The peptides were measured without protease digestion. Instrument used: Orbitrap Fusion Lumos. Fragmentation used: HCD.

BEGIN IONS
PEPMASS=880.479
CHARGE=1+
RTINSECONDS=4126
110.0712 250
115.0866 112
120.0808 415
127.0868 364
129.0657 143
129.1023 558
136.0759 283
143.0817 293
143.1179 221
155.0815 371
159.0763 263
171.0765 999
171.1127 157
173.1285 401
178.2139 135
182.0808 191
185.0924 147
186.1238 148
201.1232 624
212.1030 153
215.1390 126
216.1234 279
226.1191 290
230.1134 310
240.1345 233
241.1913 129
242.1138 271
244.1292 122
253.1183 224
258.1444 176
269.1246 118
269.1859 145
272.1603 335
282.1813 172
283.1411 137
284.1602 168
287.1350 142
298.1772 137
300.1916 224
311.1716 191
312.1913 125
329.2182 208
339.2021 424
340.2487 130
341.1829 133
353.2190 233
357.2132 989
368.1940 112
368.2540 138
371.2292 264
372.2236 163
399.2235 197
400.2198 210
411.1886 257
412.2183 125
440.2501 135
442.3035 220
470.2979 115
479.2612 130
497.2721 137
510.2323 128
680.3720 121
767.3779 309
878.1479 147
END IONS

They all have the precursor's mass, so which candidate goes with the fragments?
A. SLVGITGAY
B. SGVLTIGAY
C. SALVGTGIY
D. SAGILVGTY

Result: A, SLVGITGAY. The matched b and y ions number 7 for A, 4 for B, 4 for C and 2 for D.

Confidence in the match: 0.95
Marked peaks: 136.0759: imm(Y), 173.1285: a2, 182.0808: y1, 201.1232: b2, 212.1030: int. TGA-18, 230.1134: int. TGA, 253.1183: y2, 272.1603: int. GIT, 300.1916: b3, 329.2182: a4, 339.2021: b4-18, 357.2132: b4, 371.2292: int. VGIT, 411.1886: y4, 442.3035: a5, 470.2979: b5